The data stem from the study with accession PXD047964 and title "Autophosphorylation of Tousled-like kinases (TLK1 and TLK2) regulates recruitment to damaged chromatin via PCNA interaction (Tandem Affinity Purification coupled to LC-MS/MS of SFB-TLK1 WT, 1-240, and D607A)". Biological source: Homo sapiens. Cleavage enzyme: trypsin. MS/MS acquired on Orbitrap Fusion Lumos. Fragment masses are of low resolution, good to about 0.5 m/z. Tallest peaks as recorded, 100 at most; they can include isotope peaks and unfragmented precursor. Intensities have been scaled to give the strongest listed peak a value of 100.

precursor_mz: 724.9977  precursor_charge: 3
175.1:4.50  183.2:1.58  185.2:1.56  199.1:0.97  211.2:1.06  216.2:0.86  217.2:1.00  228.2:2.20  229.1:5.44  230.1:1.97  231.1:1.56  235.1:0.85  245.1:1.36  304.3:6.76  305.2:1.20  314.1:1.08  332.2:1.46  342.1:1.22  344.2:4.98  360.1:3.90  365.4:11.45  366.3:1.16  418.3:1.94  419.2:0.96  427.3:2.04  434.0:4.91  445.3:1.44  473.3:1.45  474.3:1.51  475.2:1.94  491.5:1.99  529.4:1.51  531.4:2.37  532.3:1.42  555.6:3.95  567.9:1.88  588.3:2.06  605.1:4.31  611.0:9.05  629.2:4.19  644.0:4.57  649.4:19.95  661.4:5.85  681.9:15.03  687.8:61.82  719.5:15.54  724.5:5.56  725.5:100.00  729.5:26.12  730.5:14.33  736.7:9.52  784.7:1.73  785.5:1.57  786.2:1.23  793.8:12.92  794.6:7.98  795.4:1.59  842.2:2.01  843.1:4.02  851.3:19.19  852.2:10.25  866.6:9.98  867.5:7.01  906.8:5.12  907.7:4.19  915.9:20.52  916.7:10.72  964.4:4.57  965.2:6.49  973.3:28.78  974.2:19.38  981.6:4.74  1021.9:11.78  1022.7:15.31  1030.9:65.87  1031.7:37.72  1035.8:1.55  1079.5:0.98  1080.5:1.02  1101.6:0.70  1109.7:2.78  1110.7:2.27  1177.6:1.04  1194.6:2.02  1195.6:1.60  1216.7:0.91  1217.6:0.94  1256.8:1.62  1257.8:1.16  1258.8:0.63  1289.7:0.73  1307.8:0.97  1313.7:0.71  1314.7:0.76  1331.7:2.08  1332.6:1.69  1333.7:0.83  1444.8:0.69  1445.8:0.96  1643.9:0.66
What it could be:
1. IN(deam)N(deam)EDNSQFKDHPTLNER (0.50)
2. INNEDN(deam)SQ(deam)FKDHPTLNER (0.15)
3. INN(deam)EDNSQ(deam)FKDHPTLNER (0.10)
4. INN(deam)EDN(deam)SQFKDHPTLNER (0.05)
The site of the modification is ambiguous.
Annotated peaks for the leading candidate: 175.1 (y1+); 229.1 (b2+); 304.3 (y2+); 344.2 (b3+); 365.4 (y6++); 418.3 (y3+); 434.0 (y7++); 445.3 (a4+); 473.3 (b4+); 531.4 (y4+); 555.6 (y9++); 588.3 (b5+); 611.0 (y15+++); 629.2 (y10++); 649.4 (y16+++); 719.5 (prec-H2O+++); 729.5 (y6+); 730.5 (y6+ isotope); 736.7 (y12++); 793.8 (y13++); 851.3 (y14++); 866.6 (y7+); 867.5 (y7+ isotope); 915.9 (y15++); 973.3 (y16++); 981.6 (y8+); 1021.9 (y17-H2O++ or y17-NH3++); 1030.9 (y17++); 1109.7 (y9+); 1110.7 (y9+ isotope); 1256.8 (y10+); 1257.8 (y10+ isotope)